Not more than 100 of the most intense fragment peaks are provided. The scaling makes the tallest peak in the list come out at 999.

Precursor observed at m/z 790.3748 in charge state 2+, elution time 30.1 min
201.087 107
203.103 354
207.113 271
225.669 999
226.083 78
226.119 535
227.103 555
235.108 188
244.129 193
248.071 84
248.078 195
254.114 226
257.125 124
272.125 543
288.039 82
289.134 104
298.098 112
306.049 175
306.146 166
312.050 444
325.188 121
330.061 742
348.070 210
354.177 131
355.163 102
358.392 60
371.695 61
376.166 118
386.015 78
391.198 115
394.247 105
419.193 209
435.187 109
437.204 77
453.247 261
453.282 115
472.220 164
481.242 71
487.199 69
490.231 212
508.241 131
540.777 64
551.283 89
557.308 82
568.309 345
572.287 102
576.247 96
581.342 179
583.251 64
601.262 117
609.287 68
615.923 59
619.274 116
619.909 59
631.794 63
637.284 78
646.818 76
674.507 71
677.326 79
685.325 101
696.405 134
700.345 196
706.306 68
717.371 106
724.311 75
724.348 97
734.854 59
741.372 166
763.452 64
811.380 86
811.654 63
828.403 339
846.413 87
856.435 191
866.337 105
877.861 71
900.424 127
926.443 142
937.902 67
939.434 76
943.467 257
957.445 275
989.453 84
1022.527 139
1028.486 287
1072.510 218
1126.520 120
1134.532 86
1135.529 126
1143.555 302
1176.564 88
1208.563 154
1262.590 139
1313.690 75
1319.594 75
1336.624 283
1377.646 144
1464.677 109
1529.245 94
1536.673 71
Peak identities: 244.129 y2; 568.309 y5; 696.405 y6; 856.435 y7; 943.467 y8; 1072.510 y9; 1143.555 y10; 1377.646 y12; 203.103 b2; 437.204 b4; 508.241 b5; 637.284 b6; 724.311 b7; 1208.563 b11; 1336.624 b12; 1464.677 b13; 226.119 y2-18; 227.103 y2-17; 354.177 y3-18; 355.163 y3-17; 453.247 y4-18; 551.283 y5-17; 926.443 y8-17; 1126.520 y10-17; 272.125 b3-18; 419.193 b4-18; 490.231 b5-18; 619.274 b6-18; 706.306 b7-18; 866.337 b8-18; 1319.594 b12-17; 609.287 a6; 306.146 internal SFA; 325.188 internal PVQ; 376.166 internal SC[+57.0215]K; 435.187 internal SFAE; 453.282 internal KPVQ
Sequences that fit:
#1 TTSFAESC[+57.0215]KPVQQP (confidence 0.99)
PTMs: carbamidomethylation on C8
Mass error: +0.2 ppm
Cleavages seen: 10 of 13
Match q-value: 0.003
Source protein: Glycogen synthase kinase-3 beta (GSK3B, P49841)
Protein positions: 7-20
Precursor neutral mass: 1578.735 Da
Peptide ends: one end was not made by the enzyme

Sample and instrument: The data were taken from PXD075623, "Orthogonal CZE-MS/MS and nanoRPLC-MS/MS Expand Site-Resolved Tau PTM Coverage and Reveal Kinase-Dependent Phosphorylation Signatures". organism=Homo sapiens. Enzymatic digestion was performed using trypsin. MS/MS on Orbitrap Exploris 480, fragmentation by HCD.